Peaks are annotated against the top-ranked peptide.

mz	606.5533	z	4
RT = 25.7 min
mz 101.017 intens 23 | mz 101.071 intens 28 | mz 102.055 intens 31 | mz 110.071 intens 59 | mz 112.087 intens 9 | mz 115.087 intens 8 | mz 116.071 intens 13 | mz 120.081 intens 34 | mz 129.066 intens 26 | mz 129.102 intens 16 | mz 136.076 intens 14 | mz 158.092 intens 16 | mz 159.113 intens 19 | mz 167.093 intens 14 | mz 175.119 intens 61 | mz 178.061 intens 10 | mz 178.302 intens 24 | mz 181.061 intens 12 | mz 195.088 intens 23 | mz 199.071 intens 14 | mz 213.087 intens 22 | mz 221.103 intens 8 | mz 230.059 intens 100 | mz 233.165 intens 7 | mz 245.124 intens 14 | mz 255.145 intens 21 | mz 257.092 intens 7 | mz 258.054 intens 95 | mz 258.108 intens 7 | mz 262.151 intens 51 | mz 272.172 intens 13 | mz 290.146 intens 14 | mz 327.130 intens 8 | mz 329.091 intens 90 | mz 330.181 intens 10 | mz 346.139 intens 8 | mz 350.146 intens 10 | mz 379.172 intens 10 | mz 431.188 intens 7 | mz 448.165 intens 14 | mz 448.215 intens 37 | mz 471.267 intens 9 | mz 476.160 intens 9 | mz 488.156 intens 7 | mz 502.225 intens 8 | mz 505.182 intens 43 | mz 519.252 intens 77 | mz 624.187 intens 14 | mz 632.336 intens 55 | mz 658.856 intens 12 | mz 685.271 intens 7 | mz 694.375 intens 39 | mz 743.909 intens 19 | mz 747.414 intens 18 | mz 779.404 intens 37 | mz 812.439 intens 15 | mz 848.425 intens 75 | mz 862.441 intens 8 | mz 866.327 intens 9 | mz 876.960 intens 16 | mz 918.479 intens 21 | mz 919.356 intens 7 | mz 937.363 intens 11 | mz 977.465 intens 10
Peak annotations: imm(Q) (101.07); imm(E) (102.06); imm(H) (110.07); imm(R-NH3) (112.09); a1 (116.07); imm(Y) (136.08); y1-NH3 (158.09); y1 (175.12); b2-H2O (213.09); y2-NH3 (255.15); y2 (272.17); y4 (471.27); y11++ (658.86); y12++ (694.38); y13++ (743.91); y6 (747.41); y14++ (812.44); y7 (862.44); y15++ (876.96)
Call: [Acetyl]-TSVGHM[Oxidation]EHVAAVQRDYIAQPR
Assignment confidence: confident
Runners-up: none
Elemental formula: C103H163N33O33S
Theoretical neutral mass: 2422.1812 Da
Precursor error: +1.2 ppm
Share of listed intensity explained: 28%
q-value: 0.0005

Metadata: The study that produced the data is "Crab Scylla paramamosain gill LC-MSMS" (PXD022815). Origin (species): Scylla paramamosain. Label-free proteomics of mud crab gills to study responses to low (5 ppt) and high (33 ppt) salinity compared with 25 ppt control, after 6 hours and 10 days of exposure. Three individuals per group were sampled. Digestion was done with trypsin. Mass spectrometer: Orbitrap Fusion Lumos. Fragmentation method: HCD.